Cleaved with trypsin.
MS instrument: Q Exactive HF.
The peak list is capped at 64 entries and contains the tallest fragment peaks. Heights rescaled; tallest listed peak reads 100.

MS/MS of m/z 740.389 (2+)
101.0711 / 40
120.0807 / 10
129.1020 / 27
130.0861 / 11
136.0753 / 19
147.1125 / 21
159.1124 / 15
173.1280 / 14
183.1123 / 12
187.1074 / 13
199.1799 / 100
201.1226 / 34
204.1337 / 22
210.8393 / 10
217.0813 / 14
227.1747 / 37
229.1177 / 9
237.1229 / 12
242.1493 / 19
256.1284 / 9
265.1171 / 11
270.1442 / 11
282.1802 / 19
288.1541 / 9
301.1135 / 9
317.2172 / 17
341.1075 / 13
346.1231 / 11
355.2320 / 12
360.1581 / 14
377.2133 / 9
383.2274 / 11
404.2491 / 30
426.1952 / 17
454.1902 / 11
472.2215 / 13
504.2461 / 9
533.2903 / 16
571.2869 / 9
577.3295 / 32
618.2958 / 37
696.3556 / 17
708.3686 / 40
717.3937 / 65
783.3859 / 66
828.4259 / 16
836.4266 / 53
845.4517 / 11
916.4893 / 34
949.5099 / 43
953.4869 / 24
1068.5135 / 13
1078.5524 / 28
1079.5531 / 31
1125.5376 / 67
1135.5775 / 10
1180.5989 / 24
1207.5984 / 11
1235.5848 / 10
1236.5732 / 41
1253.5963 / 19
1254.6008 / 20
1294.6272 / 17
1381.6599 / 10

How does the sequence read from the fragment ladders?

The precursor at m/z 740.389, charge 2+, has a neutral mass of 1478.763 Da.

The y-ion series, read from the C-terminus, with a start of 19.018 (water plus a proton):
y1 147.1125: +128.0947 = K
y2 204.1337: +57.0212 = G
y3 317.2172: +113.0835 = L/I
y4 404.2491: +87.0319 = S
y5 533.2903: +129.0412 = E
y6 696.3556: +163.0653 = Y
y7 783.3859: +87.0303 = S
y9 953.4869: +170.1010 = a gap that could be A + V, or G + L/I
y10 1068.5135: +115.0266 = D
y11 1125.5376: +57.0241 = G
y12 1253.5963: +128.0587 = Q
Last y ion to MH+: 226.17 = perhaps L/I + L/I

b series, read from the N-terminus, starting from a proton (1.007):
b2 227.1747: +226.1674 = perhaps L/I + L/I
b3 355.2320: +128.0573 = Q

These steps get as far as [226.1674 Da]QGD[170.1010 Da]SYESLGK, leaving the gaps open. L stands for leucine or isoleucine, which have the same mass.

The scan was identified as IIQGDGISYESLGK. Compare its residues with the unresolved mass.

226.1674 = II (calculated 226.168)
170.1010 = GI (calculated 170.106)
Peptide mass: 1478.762 Da (calculated).

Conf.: very strong
Fragment matches: 147.1125 (y1); 204.1337 (y2); 317.2172 (y3); 404.2491 (y4); 533.2903 (y5); 696.3556 (y6); 783.3859 (y7); 953.4869 (y9); 1068.5135 (y10); 1125.5376 (y11); 1253.5963 (y12); 227.1747 (b2); 355.2320 (b3); 129.1020 (y1-H2O); 130.0861 (y1-NH3); 187.1074 (y2-NH3); 1235.5848 (y12-H2O); 1236.5732 (y12-NH3); 618.2958 (y12-H2O++); 199.1799 (a2); 173.1280 (int. IS-CO); 183.1123 (int. IS-H2O); 201.1226 (int. IS); 217.0813 (int. ES); 242.1493 (int. IQ); 301.1135 (int. QGD); 101.0711 (Q immonium); 136.0753 (Y immonium); 1254.6008 (y12 isotope)